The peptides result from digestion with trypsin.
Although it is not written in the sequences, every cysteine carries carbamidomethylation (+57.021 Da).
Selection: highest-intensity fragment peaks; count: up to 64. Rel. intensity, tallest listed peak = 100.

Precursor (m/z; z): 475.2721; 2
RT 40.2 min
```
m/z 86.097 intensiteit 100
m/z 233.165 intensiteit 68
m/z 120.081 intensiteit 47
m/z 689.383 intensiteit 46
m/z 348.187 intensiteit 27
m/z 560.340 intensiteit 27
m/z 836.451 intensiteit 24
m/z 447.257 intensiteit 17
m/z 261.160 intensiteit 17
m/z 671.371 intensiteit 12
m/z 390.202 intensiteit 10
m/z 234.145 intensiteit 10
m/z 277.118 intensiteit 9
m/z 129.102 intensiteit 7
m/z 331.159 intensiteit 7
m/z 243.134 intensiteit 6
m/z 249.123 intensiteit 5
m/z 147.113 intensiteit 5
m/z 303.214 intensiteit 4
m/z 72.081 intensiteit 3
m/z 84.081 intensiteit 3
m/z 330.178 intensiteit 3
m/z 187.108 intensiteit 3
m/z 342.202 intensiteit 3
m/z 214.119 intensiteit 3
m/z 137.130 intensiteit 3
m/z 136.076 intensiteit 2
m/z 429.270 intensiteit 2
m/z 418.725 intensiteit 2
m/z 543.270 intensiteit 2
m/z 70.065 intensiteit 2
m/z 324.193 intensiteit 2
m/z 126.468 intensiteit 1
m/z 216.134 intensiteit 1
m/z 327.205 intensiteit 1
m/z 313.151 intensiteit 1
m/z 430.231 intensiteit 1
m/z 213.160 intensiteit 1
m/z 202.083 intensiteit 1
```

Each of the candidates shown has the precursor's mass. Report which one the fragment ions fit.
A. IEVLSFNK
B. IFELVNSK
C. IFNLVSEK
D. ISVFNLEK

(B)
The counts of b and y ions that match are 7 for A, 10 for B, 5 for C and 4 for D.

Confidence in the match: confident
Fragment matches: 147.113 (y1); 234.145 (y2); 348.187 (y3); 447.257 (y4); 560.340 (y5); 689.383 (y6); 836.451 (y7); 418.725 (y7++); 261.160 (b2); 390.202 (b3); 129.102 (y1-H2O); 216.134 (y2-H2O); 330.178 (y3-H2O); 331.159 (y3-NH3); 430.231 (y4-NH3); 671.371 (y6-H2O); 233.165 (a2); 202.083 (internal NS); 213.160 (internal LV); 214.119 (internal VN); 243.134 (internal EL); 249.123 (internal FE-CO); 277.118 (internal FE); 324.193 (internal ELV-H2O); 327.205 (internal LVN); 342.202 (internal ELV); 72.081 (V immonium); 84.081 (K-NH3 immonium); 86.097 (L/I immonium); 120.081 (F immonium)